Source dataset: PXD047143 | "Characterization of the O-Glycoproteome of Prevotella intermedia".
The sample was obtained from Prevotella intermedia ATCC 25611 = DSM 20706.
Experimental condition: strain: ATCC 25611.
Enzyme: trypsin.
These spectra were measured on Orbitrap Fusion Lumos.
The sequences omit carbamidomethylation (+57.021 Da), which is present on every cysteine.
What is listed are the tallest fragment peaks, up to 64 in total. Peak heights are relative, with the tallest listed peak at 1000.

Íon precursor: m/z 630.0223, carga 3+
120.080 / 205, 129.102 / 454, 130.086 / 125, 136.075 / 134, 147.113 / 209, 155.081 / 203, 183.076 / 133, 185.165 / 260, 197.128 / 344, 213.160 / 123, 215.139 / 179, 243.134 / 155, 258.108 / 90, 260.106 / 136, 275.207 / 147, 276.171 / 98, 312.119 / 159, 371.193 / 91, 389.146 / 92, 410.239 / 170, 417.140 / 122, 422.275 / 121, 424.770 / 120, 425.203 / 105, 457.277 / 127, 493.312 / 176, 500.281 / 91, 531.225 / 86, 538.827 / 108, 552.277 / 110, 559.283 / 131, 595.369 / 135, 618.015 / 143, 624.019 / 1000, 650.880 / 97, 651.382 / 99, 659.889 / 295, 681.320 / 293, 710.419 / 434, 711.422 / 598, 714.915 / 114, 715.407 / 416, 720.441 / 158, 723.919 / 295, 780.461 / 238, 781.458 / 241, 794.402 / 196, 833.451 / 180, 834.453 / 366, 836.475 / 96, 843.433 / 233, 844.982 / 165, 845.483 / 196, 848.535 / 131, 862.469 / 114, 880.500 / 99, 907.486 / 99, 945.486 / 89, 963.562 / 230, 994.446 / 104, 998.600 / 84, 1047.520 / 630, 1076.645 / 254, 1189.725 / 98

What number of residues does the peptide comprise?
16 residues long.

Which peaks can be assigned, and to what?
120.080 → immonium F
129.102 → y1-18
130.086 → y1-17
147.113 → y1
183.076 → b2-17
215.139 → int EL-28
243.134 → int EL
258.108 → int QE
275.207 → y2
276.171 → int FK
312.119 → b3-17
371.193 → int ELQ
422.275 → y3
424.770 → y7^2
425.203 → b4-17
493.312 → y4
538.827 → y9^2
552.277 → b5-18
595.369 → y10^2
624.019 → precursor-18^3
650.880 → y11-18^2
651.382 → y11-17^2
659.889 → y11^2
681.320 → b6-18
714.915 → y12-18^2
715.407 → y12-17^2
720.441 → y6
723.919 → y12^2
780.461 → y13^2
794.402 → b7-18
836.475 → y14-17^2
844.982 → y14^2
845.483 → y14^2 iso1
848.535 → y7
862.469 → b15-18^2
880.500 → y15^2
907.486 → b8-18
963.562 → y8
1076.645 → y9
1189.725 → y10

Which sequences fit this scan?
QAELQEILDKNIAFKK
Probability: 99%

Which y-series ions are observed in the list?
y1, y2, y3, y4, y6, y7, y8, y9, y10, y11, y12, y13, y14 and y15.

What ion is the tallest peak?
m/z 624.019 is due to precursor-18^3, that is, the whole peptide after loss of water.